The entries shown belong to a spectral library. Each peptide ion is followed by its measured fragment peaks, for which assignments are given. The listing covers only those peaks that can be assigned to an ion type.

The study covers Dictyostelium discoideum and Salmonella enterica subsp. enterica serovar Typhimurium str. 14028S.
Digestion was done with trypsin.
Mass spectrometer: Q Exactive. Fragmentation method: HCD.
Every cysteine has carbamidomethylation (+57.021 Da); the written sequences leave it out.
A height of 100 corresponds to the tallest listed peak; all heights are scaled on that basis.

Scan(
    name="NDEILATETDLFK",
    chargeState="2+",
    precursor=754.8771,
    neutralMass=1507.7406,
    data=[(102.055, 14.8, "imm E"), (120.080, 28.9, "imm F"), (129.102, 19.6, "y1-H2O"), (130.086, 9.8, "y1-NH3"), (147.112, 16.6, "y1"), (185.128, 3.9, "LA internal"), (202.081, 11.0, "a2"), (213.050, 7.6, "b2-NH3"), (215.137, 8.2, "EI-CO internal"), (229.117, 3.6, "DL internal"), (230.076, 86.9, "b2"), (243.133, 8.3, "EI internal"), (245.076, 4.7, "DE internal"), (294.180, 12.5, "y2"), (330.166, 3.3, "TDL internal"), (341.106, 7.8, "b3-H2O"), (342.092, 15.9, "b3-NH3"), (358.160, 9.3, "DEI internal"), (359.118, 100.0, "b3"), (407.262, 8.0, "y3"), (444.204, 4.1, "a4"), (454.190, 3.9, "b4-H2O"), (455.174, 4.5, "b4-NH3"), (472.201, 26.7, "b4"), (623.332, 9.8, "y5"), (752.374, 4.2, "y6"), (853.428, 28.0, "y7"), (906.450, 3.4, "y8-H2O"), (924.463, 42.3, "y8"), (1037.546, 59.9, "y9"), (1150.626, 16.4, "y10")]
)
Posterior probability: 0.99

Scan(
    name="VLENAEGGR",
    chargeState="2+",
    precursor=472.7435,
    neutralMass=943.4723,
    data=[(102.055, 2.3, "imm E"), (158.092, 1.9, "y1-NH3"), (173.092, 1.4, "AE-CO internal"), (175.119, 7.8, "y1"), (185.165, 89.5, "a2"), (201.085, 1.2, "AE internal"), (213.159, 33.6, "b2"), (215.139, 9.8, "LE-CO internal"), (226.083, 2.0, "EN-H2O internal"), (232.140, 1.3, "y2"), (243.132, 6.9, "LE internal"), (244.092, 2.3, "EN internal"), (272.135, 1.6, "y3-NH3"), (289.161, 24.3, "y3"), (297.119, 4.1, "ENA-H2O internal"), (315.128, 1.3, "ENA internal"), (357.176, 1.7, "LEN internal"), (400.192, 1.6, "y4-H2O"), (414.206, 1.3, "y8-H2O(2+)"), (418.204, 15.8, "y4"), (423.208, 2.2, "y8(2+)"), (438.237, 1.2, "b4-H2O"), (464.231, 1.1, "prec-NH3(2+)"), (489.241, 19.6, "y5"), (586.257, 6.6, "y6-NH3"), (603.284, 49.3, "y6"), (714.315, 13.7, "y7-H2O"), (715.302, 10.5, "y7-NH3"), (732.325, 100.0, "y7"), (828.375, 1.6, "y8-NH3"), (845.409, 20.5, "y8")]
)
Posterior probability: 0.99